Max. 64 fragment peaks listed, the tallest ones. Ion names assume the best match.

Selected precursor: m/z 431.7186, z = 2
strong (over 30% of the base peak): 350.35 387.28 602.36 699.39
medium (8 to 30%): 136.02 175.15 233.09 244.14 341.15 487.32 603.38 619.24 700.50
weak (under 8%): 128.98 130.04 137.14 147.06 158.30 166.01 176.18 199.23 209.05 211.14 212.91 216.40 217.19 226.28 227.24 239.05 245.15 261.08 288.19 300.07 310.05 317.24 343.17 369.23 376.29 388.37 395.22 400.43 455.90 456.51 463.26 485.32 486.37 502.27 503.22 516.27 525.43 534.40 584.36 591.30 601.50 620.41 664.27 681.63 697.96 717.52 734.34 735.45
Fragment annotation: 350.35 = y7++ | 699.39 = y7+ | 602.36 = y6+ | 244.14 = y2+ | 700.50 = y7+ iso1 | 619.24 = b6+ | 603.38 = y6+ iso1 | 341.15 = y7-H2O++ | 487.32 = y5+ | 233.09 = a2+ | 261.08 = b2+ | 147.06 = y1+ | 591.30 = a6+ | 376.29 = b3+ | 620.41 = b6+ iso1 | 343.17 = y3+ | 584.36 = y6-H2O+
Top hit: YPDSGVPK (confidence 99%)
Mods: none | Formula: C39H59N9O13 | Intensity explained: 63% | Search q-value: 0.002 | Order not shown by the fragments: S4-G5

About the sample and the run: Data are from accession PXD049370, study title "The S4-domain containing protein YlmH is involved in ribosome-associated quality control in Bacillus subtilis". Sample species: Bacillus subtilis subsp. subtilis str. 168. Experimental condition: strain: 168; material: cells; medium: LB; extract: anti-FLAG affinity pull-down, in-gel tryptic digest. Protease: trypsin. The experiment used Q Exactive Plus as its mass spectrometer. Fragment masses are of low resolution, good to about 0.5 m/z.